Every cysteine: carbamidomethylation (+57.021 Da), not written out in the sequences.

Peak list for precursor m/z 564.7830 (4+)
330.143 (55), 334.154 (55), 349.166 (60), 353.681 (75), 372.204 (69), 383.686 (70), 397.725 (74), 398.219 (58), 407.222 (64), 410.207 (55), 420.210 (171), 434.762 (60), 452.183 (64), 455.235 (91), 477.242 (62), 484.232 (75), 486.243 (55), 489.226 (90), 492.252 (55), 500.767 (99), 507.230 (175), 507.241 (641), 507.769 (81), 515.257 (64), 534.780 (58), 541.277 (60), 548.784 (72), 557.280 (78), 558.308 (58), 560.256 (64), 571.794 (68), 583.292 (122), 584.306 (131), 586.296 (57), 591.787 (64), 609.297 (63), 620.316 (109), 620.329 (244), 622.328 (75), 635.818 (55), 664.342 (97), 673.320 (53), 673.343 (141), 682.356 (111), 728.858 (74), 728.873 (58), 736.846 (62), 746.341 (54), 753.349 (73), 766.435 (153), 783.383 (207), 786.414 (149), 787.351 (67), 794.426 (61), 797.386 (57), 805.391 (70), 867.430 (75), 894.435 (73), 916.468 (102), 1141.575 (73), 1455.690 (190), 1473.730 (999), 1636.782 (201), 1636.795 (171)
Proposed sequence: KGDLKEFWHFGQYLSADSK (0.90)
Modified residues: none
Formula: C105H150N26O30
Share of listed intensity explained: 48%
Bond coverage: 7 of 18
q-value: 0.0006
Observed mass: 2255.103 Da
Marked peaks: {"334.154": "internal-FW", "349.166": "y3", "383.686": "y7-NH3++", "420.210": "y4", "489.226": "y5-H2O", "507.241": "y5", "620.329": "y6", "635.818": "b10-H2O++", "664.342": "b11-H2O++", "673.343": "b11++", "728.858": "b12-NH3++", "783.383": "y7", "894.435": "y8-NH3", "1141.575": "b9", "1455.690": "b12-H2O", "1473.730": "b12", "1636.795": "b13"}

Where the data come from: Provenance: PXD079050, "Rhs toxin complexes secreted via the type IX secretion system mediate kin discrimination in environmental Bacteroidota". Species of origin: Chryseobacterium nematophagum. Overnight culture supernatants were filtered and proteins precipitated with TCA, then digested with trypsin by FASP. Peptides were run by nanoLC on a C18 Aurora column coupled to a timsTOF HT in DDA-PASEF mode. The proteins were cleaved with trypsin. The data come from timsTOF HT.